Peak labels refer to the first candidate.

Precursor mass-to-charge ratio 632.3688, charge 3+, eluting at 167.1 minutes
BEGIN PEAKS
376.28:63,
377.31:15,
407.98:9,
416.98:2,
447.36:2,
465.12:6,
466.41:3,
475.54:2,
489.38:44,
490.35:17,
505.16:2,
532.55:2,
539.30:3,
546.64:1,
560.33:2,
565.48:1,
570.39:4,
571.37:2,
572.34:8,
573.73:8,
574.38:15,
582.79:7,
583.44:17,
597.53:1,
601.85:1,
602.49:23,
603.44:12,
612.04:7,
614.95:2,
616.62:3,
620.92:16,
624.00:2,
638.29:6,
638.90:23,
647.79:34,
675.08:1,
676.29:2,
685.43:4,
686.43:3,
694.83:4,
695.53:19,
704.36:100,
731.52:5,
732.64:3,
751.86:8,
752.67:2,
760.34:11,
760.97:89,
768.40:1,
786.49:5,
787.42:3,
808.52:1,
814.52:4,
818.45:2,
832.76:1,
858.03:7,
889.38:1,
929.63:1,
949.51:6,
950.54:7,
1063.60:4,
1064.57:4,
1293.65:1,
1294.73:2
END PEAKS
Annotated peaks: 376.28 y1, 377.31 y1 isotope, 466.41 b6-H2O²⁺, 489.38 y2, 490.35 y2 isotope, 570.39 b3, 582.79 b8²⁺, 602.49 y3, 603.44 y3 isotope, 638.29 b9-H2O²⁺, 647.79 b9²⁺, 685.43 b4, 704.36 b10²⁺, 731.52 y4, 751.86 b11-H2O²⁺ or b11-NH3²⁺, 760.34 b11²⁺, 786.49 b5, 814.52 y5-H2O, 949.51 b6, 1063.60 b7, 1293.65 b9
Candidate sequences:
  [+229.1629]-NLLDTYNTELLK[+229.1629] (very high, 99%)
Theoretical neutral mass: 1894.0817 Da
Precursor error: +1.5 ppm
Matched intensity: 56%
Backbone bonds with an ion: 9 of 11
Observed mass: 1894.085 Da
Residues the ladder does not order: N1-L3

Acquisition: Species: Homo sapiens. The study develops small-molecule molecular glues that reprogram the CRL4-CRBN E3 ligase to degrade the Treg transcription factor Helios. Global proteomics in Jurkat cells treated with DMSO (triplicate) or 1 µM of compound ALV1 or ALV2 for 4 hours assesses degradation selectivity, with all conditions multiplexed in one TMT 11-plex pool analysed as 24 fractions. Recorded for this sample: run type: fraction series; strain: Jurkat; material: cells; health: T-cell acute lymphoblastic leukemia cell line; time: 4 hours; tmt channels: vehicle (DMSO) x3, ALV1 1 µM, ALV2 1 µM; fraction: 7. Proteolysis: trypsin. Acquisition details: instrument Orbitrap Fusion Lumos, fragmentation CID. The fragment scans are low resolution (about ±0.5 m/z).